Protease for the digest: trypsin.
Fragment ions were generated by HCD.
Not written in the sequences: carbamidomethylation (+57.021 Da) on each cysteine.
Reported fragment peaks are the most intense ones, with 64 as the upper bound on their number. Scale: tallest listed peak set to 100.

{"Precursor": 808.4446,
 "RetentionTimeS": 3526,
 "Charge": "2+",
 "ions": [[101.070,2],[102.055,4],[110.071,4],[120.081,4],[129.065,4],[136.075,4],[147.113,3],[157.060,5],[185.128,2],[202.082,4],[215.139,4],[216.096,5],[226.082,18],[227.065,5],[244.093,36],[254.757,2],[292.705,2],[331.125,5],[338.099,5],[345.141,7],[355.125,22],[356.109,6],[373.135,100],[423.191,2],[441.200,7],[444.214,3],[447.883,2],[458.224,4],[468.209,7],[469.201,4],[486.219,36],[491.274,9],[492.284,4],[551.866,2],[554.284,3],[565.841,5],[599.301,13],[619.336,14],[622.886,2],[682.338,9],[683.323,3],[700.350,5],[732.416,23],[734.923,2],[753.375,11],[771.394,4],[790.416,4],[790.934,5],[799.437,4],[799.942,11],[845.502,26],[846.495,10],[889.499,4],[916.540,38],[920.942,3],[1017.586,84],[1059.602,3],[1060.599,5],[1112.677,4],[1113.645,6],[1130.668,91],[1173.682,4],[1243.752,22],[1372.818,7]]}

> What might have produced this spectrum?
{"[+42.0106]-SNEILTAIIQGMRK": "99%"}

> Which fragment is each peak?
373.135 b3 | 1130.668 y10 | 1017.586 y9 | 916.540 y8 | 244.093 b2 | 486.219 b4 | 845.502 y7 | 732.416 y6 | 1243.752 y11 | 355.125 b3-H2O | 226.082 b2-H2O | 619.336 y5 | 599.301 b5 | 753.375 b7-H2O | 799.942 precursor-NH3++ | 491.274 y4 | 682.338 b6-H2O | 468.209 b4-H2O | 1372.818 y12 | 345.141 a3 | 356.109 b3-NH3 | 1113.645 y10-NH3 | 565.841 y10++ | 227.065 b2-NH3 | 700.350 b6 | 216.096 a2 | 469.201 b4-NH3 | 458.224 a4 | 1112.677 y10-H2O | 771.394 b7 | 102.055 a1 | 799.437 precursor-H2O++ | 215.139 int. LT | 147.113 y1 | 683.323 b6-NH3 | 101.070 immonium Q | 185.128 int. AI | 734.923 y13-H2O++

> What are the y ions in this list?
y1, y4, y5, y6, y7, y8, y9, y10, y11 and y12.